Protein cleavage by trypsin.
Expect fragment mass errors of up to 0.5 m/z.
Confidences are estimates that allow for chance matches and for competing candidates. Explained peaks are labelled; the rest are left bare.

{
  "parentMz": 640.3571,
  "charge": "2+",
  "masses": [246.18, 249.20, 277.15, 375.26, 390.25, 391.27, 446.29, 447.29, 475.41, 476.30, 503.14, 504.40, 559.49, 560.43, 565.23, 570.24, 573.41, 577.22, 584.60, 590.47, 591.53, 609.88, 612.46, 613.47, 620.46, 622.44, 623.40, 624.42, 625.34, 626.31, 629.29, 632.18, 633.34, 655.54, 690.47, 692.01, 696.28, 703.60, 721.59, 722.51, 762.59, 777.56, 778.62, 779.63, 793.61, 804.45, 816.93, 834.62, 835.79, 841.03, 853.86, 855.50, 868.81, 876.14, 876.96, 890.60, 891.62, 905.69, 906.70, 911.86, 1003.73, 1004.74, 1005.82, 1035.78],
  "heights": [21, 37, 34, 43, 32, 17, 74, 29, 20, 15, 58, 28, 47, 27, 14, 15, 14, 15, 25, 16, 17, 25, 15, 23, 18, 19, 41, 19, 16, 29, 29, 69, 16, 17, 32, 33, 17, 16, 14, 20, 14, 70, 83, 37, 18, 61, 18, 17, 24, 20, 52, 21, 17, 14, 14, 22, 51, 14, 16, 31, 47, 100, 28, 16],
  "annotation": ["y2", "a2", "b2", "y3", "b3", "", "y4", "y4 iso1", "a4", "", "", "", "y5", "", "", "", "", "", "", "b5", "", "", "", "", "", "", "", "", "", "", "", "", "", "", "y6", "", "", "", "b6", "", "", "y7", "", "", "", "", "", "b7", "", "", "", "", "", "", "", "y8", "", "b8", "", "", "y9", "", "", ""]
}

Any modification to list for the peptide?
Modifications to report: none.

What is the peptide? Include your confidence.
1. YILLSMLAEAR | confident

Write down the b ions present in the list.
b2, b3, b5, b6, b7 and b8.

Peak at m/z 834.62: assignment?
That peak, m/z 834.62, is b7: the first 7 residues (YILLSML), charge 1+.

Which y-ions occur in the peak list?
y2, y3, y4, y5, y6, y7, y8 and y9.

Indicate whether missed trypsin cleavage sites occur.
Zero missed sites.